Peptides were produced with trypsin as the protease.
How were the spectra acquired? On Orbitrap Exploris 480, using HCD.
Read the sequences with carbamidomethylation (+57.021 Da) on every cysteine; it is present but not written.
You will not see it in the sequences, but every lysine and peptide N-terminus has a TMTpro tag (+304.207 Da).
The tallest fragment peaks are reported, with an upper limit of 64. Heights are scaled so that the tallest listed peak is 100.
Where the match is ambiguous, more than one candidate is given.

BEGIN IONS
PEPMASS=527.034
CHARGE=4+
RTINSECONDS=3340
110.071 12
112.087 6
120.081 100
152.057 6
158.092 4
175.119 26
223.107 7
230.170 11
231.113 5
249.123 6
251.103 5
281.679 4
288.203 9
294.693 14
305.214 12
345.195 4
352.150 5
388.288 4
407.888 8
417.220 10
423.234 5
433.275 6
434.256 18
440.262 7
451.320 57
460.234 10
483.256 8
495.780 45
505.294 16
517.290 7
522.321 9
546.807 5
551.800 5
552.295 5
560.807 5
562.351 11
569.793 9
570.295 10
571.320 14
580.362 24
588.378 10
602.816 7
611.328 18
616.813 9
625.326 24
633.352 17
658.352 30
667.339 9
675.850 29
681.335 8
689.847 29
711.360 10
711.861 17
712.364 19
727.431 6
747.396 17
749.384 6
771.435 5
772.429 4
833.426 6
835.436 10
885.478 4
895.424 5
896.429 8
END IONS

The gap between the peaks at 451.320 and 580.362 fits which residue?
The step is 129.042; glutamate (E) has residue mass 129.043 and matches it.

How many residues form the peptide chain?
Length: 12 residues.

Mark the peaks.
y1 (451.320), y2 (580.362), y3 (727.431), b6^2 (517.290), b6^3 (345.195), b7^2 (560.807), b8^2 (625.326), b8^3 (417.220), b9^2 (689.847), b9^3 (460.234), y2-H2O (562.351), y2-H2O^2 (281.679), b7-H2O^2 (551.800), b7-NH3^2 (552.295), b8-NH3^2 (616.813), b9-NH3^2 (681.335), imm. R-NH3 (112.087), imm. F (120.081), tag ion (305.214)

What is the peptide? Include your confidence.
RRGETESEEFEK [very high]